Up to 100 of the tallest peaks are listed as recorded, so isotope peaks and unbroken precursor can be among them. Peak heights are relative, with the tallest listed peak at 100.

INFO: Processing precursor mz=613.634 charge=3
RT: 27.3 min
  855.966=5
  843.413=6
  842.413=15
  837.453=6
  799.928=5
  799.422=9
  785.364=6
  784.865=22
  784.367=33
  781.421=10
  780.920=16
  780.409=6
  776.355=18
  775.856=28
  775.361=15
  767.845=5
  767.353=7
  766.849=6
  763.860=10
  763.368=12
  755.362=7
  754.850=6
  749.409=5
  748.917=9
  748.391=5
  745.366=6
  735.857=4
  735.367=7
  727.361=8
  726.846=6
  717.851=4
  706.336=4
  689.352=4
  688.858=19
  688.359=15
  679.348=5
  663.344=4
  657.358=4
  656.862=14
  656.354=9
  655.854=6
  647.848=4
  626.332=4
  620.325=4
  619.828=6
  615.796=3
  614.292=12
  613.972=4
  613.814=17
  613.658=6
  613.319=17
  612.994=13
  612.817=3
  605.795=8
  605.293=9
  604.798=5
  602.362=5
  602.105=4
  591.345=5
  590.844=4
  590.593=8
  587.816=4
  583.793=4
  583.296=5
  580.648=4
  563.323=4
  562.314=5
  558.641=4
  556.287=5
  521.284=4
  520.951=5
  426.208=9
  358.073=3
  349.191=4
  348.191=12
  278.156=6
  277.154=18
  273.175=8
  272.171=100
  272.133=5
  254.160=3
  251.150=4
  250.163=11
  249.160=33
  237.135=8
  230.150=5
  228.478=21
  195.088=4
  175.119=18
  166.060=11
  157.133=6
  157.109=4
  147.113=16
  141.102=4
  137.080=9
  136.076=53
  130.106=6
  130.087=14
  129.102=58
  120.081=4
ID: RPGDERFPRDPEDPR [0.90]
PTMs: none | Molecular formula: C77H119N27O26 | Theoretical neutral mass: 1837.8820 Da | Share of listed intensity explained: 31% | Bonds covered: 6 of 14 | Neutral mass: 1837.880 Da | Stretches of unproven order: R1-P2, G3-D4, E5-R9, D10-E12
Fragment ions: imm. F 120.081, y1-H2O 157.109, y1 175.119, b2-NH3 237.135, b2 254.160, y2 272.171, y2 isotope 273.175, b4 426.208, b9^2+ 556.287, b10-H2O^2+ 604.798, b10-NH3^2+ 605.293, b10-NH3^2+ isotope 605.795, b12-H2O^2+ 717.851, b12^2+ 726.846, b13-H2O^2+ 775.361, b13-NH3^2+ 775.856, b13-NH3^2+ isotope 776.355, b13^2+ 784.367, b13^2+ isotope 784.865, b13^2+ 2nd isotope 785.364

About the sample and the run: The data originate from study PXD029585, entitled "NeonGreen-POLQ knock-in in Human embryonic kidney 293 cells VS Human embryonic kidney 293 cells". Material from Homo sapiens was analysed. Recorded for this sample: strain: HEK-293T; material: nuclear extract; extract: mNeonGreen-Trap immunoprecipitation. The protease used was trypsin. Data were collected with HCD fragmentation on Orbitrap Exploris 480.